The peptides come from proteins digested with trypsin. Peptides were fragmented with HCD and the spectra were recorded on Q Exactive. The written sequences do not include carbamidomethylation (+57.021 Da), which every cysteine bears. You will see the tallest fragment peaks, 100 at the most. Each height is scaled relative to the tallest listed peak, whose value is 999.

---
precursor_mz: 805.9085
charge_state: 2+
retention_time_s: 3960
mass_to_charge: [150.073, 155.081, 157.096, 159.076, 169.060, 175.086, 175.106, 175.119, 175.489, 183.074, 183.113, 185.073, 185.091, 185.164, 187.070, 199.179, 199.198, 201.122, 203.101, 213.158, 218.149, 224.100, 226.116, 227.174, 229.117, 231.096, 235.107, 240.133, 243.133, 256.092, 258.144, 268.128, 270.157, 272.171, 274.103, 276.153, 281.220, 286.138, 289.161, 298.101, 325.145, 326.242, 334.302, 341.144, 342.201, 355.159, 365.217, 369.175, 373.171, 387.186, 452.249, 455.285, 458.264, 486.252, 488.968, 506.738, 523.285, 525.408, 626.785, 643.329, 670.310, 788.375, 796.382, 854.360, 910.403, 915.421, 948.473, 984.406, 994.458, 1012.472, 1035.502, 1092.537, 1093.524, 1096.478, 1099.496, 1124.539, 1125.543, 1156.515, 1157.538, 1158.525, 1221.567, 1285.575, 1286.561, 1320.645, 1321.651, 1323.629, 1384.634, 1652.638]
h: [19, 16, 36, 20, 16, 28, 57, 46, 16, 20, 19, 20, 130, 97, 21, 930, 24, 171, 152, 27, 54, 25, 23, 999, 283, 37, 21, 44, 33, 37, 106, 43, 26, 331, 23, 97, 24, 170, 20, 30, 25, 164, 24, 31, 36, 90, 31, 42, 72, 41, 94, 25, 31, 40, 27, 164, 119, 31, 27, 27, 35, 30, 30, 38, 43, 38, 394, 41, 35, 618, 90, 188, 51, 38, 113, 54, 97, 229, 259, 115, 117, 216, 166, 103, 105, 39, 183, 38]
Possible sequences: {"IIVEGSPGTSM[+15.9949]ASFAK": 0.99}
Modified residues: oxidation on M11
Chemical formula: C70H115N17O24S
Backbone bonds with an ion: 10 of 15
Measured neutral mass: 1609.802 Da
Order not shown by the fragments: G8-M11, A15-K16
Fragment assignments: 155.081 internal-PG; 157.096 internal-SP-CO; 159.076 internal-GT; 169.060 internal-EG-H2O; 185.091 internal-SP; 185.164 internal-IV-CO; 187.070 internal-EG; 199.179 a2; 201.122 y2-NH3; 213.158 internal-IV; 218.149 y2; 227.174 b2; 229.117 internal-VE; 235.107 internal-SF; 256.092 internal-EGS-H2O; 268.128 internal-VEG-H2O; 274.103 internal-EGS; 286.138 internal-VEG; 326.242 b3; 342.201 internal-IVE; 365.217 y3; 373.171 internal-VEGS; 452.249 y4; 455.285 b4; 506.738 y10(2+); 523.285 y5; 915.421 y9; 948.473 y10-CH4SO; 994.458 y10-H2O; 1012.472 y10; 1035.502 y11-CH4SO; 1099.496 y11; 1156.515 y12; 1221.567 y13-CH4SO; 1285.575 y13; 1320.645 y14-CH4SO; 1321.651 y14-CH4SO M+1; 1384.634 y14